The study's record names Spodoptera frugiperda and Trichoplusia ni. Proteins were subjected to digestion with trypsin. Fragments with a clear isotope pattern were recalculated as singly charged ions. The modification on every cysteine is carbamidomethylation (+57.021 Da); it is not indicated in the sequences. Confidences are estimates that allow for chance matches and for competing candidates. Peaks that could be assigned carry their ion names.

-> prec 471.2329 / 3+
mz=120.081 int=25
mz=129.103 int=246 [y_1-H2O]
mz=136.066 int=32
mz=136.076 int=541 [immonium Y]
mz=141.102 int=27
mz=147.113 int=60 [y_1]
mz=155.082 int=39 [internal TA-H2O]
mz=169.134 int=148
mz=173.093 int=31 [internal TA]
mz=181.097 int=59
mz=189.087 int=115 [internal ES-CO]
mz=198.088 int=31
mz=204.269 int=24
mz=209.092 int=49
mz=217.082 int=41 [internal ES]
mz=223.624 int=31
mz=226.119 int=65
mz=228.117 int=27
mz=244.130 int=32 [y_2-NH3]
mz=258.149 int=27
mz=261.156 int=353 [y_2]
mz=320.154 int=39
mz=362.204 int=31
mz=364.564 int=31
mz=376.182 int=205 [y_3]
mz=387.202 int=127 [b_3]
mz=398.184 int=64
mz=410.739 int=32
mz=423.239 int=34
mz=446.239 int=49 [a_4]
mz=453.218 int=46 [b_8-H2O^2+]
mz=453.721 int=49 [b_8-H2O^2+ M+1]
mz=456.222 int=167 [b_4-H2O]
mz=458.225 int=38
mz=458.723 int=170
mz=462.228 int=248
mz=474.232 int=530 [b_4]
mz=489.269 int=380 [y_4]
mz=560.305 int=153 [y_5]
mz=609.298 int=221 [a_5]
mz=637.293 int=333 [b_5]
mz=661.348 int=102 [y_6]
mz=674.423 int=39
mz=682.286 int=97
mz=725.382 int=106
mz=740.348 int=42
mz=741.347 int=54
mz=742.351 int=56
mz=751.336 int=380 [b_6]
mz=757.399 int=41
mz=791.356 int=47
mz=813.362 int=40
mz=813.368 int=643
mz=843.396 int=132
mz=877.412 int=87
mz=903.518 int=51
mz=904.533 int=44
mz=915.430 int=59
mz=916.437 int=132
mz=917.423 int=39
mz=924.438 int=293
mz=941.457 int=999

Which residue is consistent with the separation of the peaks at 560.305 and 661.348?
The interval measures 101.043 and matches threonine (T), residue mass 101.048.

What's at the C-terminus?
Lysine, i.e. K.

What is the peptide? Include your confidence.
RTESYNTALDNK, probability 0.99

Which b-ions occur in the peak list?
b3, b4, b5 and b6.

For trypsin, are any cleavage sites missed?
1, located after R1.

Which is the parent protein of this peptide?
Centromere-associated protein E-like isoform X1 (LOC113505257, A0A7E5WSC0, Trichoplusia ni), residues 1624 to 1635.